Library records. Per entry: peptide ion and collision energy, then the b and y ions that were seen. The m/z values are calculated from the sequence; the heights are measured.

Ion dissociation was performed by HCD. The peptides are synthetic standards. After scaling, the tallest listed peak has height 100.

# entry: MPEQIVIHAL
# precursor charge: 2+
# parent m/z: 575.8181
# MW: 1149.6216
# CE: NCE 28
m/z,intensidade,atribuição
132.102,2.0,y1
203.139,6.0,y2
229.101,7.0,b2
340.198,25.0,y3
358.143,12.0,b3
453.282,12.0,y4
474.752,46.0,b8²⁺
486.202,8.0,b4
510.298,100.0,y9²⁺
552.350,18.0,y5
599.286,7.0,b5
665.434,14.0,y6
698.354,10.0,b6
793.493,13.0,y7
811.438,17.0,b7
922.536,17.0,y8
948.497,4.0,b8
1019.588,19.0,y9

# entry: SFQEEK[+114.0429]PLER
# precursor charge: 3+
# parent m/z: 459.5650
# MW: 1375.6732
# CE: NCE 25
m/z,intensidade,atribuição
175.119,5.0,y1
235.108,15.0,b2
257.653,23.0,y4²⁺
304.162,5.0,y2
363.166,4.0,b3
378.722,11.0,y5²⁺
417.246,9.0,y3
432.198,3.0,b6²⁺
443.243,2.0,y6²⁺
492.209,5.0,b4
507.764,4.0,y7²⁺
514.298,100.0,y4
571.794,11.0,y8²⁺
621.251,7.0,b5
645.328,4.0,y9²⁺
756.436,4.0,y5
863.389,3.0,b6
885.479,4.0,y6
1014.521,3.0,y7

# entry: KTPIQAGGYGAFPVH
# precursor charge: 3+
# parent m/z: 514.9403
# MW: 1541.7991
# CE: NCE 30
m/z,intensidade,atribuição
156.077,72.0,y1
230.150,10.0,b2
250.137,19.0,y4²⁺
255.145,7.0,y2
284.676,17.0,b5²⁺
285.655,2.0,y5²⁺
314.166,3.0,y6²⁺
320.195,10.0,b6²⁺
327.203,2.0,b3
348.706,10.0,b7²⁺
352.198,100.0,y3
377.216,6.0,b8²⁺
395.698,8.0,y7²⁺
440.287,16.0,b4
487.259,3.0,b10²⁺
499.266,60.0,y4
522.777,3.0,b11²⁺
568.345,15.0,b5
570.303,19.0,y5
627.325,90.0,y6
639.382,4.0,b6
657.336,4.0,y13²⁺
696.404,8.0,b7
753.425,48.0,b8
790.388,12.0,y7
847.410,12.0,y8
904.431,12.0,y9
916.489,11.0,b9
973.510,12.0,b10
975.468,9.0,y10
1044.547,7.0,b11

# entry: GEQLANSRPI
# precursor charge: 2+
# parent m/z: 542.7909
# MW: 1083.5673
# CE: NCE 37
m/z,intensidade,atribuição
187.071,31.0,b2
229.155,27.0,y2
315.130,31.0,b3
385.256,6.0,y3
428.214,3.0,b4
472.288,20.0,y4
499.251,1.0,b5
586.331,46.0,y5
657.368,100.0,y6
770.452,48.0,y7
856.427,3.0,b8
898.510,14.0,y8

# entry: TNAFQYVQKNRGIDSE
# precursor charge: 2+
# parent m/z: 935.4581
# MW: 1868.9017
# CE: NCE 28
m/z,intensidade,atribuição
148.060,1.0,y1
216.098,22.0,b2
235.092,1.0,y2
287.135,43.0,b3
350.119,2.0,y3
434.203,12.0,b4
520.225,1.0,y5
562.262,10.0,b5
654.831,4.0,y11²⁺
675.849,9.0,b11²⁺
676.326,9.0,y6
704.360,4.0,b12²⁺
718.860,10.0,y12²⁺
725.325,11.0,b6
760.902,16.0,b13²⁺
790.369,20.0,y7
792.394,24.0,y13²⁺
818.416,100.0,b14²⁺
824.394,8.0,b7
827.913,27.0,y14²⁺
861.932,11.0,b15²⁺
884.934,7.0,y15²⁺
918.464,23.0,y8
952.452,3.0,b8
1046.522,31.0,y9
1145.591,23.0,y10
1308.654,26.0,y11
1350.691,2.0,b11
1436.713,13.0,y12
1583.781,4.0,y13
1654.818,2.0,y14

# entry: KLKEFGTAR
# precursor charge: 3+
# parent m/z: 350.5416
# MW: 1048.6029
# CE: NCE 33
m/z,intensidade,atribuição
174.106,2.5,y3²⁺
175.119,58.8,y1
242.186,17.5,b2
246.156,28.8,y2
347.204,28.8,y3
404.225,100.0,y4
404.719,12.5,y7²⁺
461.261,2.5,y8²⁺
551.294,57.5,y5
680.336,62.5,y6
808.431,8.8,y7

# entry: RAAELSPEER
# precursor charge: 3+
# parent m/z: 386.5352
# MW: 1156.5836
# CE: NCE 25
m/z,intensidade,atribuição
175.119,5.0,y1
214.616,1.0,b4²⁺
265.632,72.0,y4²⁺
271.158,2.0,b5²⁺
299.183,5.0,b3
304.162,16.0,y2
309.148,9.0,y5²⁺
314.674,10.0,b6²⁺
428.225,55.0,b4
433.204,15.0,y3
530.257,100.0,y4
541.309,71.0,b5
617.289,16.0,y5
628.341,23.0,b6
730.373,1.0,y6

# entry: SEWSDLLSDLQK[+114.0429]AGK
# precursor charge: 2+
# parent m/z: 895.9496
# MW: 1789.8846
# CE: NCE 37
m/z,intensidade,atribuição
147.113,18.0,y1
204.134,31.0,y2
217.082,38.0,b2
275.171,28.0,y3
403.161,21.0,b3
490.193,11.0,b4
517.309,67.0,y4
605.220,10.0,b5
645.368,19.0,y5
758.452,30.0,y6
873.479,30.0,y7
960.511,100.0,y8
1073.595,60.0,y9
1186.679,16.0,y10
1301.706,20.0,y11
1388.738,18.0,y12

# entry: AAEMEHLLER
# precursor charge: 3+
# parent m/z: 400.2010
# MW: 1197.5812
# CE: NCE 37
m/z,intensidade,atribuição
143.081,28.0,b2
175.119,77.0,y1
272.124,3.0,b3
304.162,22.0,y2
334.198,48.0,y5²⁺
398.719,4.0,y6²⁺
417.246,71.0,y3
464.239,5.0,y7²⁺
530.330,100.0,y4
667.389,51.0,y5
796.431,26.0,y6
927.472,10.0,y7

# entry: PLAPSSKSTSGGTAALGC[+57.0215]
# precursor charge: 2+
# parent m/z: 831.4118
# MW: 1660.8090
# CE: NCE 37
m/z,intensidade,atribuição
179.048,72.0,y1
211.144,100.0,b2
236.070,85.0,y2
282.181,68.0,b3
349.154,16.0,y3
379.234,4.0,b4
420.191,4.0,y4
466.266,3.0,b5
491.228,1.0,y5
553.298,3.0,b6
586.301,4.0,b13²⁺
621.820,4.0,b14²⁺
657.338,3.0,b15²⁺
681.393,3.0,b7
768.425,2.0,b8
869.473,2.0,b9
956.505,1.0,b10
1070.548,2.0,b12
1171.595,2.0,b13
1242.632,2.0,b14
1313.670,4.0,b15
1380.642,4.0,y15
1451.679,1.0,y16